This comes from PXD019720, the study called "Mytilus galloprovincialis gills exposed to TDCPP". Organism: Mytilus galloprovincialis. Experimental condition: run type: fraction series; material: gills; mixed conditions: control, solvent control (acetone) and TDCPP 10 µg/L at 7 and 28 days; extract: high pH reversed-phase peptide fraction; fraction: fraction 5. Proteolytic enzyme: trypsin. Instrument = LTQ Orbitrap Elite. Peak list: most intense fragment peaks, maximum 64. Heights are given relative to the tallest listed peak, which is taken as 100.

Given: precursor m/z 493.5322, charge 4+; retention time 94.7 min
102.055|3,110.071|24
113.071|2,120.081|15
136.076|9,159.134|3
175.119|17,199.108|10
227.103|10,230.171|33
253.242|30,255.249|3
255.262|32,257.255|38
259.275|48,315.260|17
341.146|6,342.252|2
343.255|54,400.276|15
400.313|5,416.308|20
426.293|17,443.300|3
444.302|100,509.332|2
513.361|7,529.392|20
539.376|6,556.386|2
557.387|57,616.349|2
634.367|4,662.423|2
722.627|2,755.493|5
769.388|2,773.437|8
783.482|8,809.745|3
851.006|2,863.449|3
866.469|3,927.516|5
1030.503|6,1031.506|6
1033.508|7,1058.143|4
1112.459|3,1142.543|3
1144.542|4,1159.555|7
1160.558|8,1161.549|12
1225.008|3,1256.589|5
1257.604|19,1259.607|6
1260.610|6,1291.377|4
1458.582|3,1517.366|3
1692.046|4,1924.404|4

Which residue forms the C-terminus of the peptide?
R, that is, arginine.

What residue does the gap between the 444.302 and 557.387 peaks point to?
The gap comes to 113.085. The residue that fits is leucine or isoleucine (L/I), residue mass 113.084.

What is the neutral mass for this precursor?
It is 1970.100 Da, since (m/z − 1.00728) × 4 gives that value.

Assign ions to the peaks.
Imm-E 102.055
Imm-H 110.071
Imm-F 120.081
y1+ 175.119
int PE-CO 199.108
int PE 227.103
cleaved tag 230.171
a1+ 315.260
int PEN 341.146
b1+ 343.255
a2+ 416.308
b2-H2O+ 426.293
b2+ 444.302
a3+ 529.392
b3-H2O+ 539.376
b3+ 557.387
int EK[+229.1629]E 616.349
y4-NH3+ 773.437
b5+ 783.482
y5+ 927.516

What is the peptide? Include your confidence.
[+229.1629]-LTLPENFHEK[+229.1629]ER (prob. 99%)